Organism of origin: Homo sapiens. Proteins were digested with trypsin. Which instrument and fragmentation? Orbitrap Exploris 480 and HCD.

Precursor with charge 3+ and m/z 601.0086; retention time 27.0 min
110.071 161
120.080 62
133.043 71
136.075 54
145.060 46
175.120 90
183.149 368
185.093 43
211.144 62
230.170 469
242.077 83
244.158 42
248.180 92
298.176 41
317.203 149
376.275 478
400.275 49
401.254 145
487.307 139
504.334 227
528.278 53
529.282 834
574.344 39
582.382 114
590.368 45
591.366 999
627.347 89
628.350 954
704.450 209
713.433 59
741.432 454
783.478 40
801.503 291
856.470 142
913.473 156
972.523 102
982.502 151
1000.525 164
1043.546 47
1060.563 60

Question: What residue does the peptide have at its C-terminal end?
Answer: Lysine, K.

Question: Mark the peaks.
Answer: internal-GS at 145.060, internal-PI-CO at 183.149, internal-SP at 185.093, internal-PI at 211.144, whole tag at 230.170, y2-NH3 2+ at 244.158, internal-SPI at 298.176, b1 at 317.203, y1 at 376.275, y5 2+ at 401.254, y2-NH3 at 487.307, y2 at 504.334, b3 at 529.282, y3-NH3 at 574.344, y3 at 591.366, b4 at 628.350, y4 at 704.450, b5 at 741.432, y5 at 801.503, b6 at 856.470, b7 at 913.473, a8 at 972.523, b8-H2O at 982.502, b8 at 1000.525, y8-NH3 at 1043.546

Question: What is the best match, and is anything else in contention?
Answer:
1. (+229.16)-SPDVIN(+0.98)GSPISQK(+229.16)	0.99

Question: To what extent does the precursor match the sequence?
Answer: The mass error is +0.3 ppm, as the calculated m/z is 601.0084.

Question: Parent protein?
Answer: Complement factor H (CFH, P08603), residues 212 to 224.

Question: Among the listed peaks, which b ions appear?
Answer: b1, b3, b4, b5, b6, b7 and b8.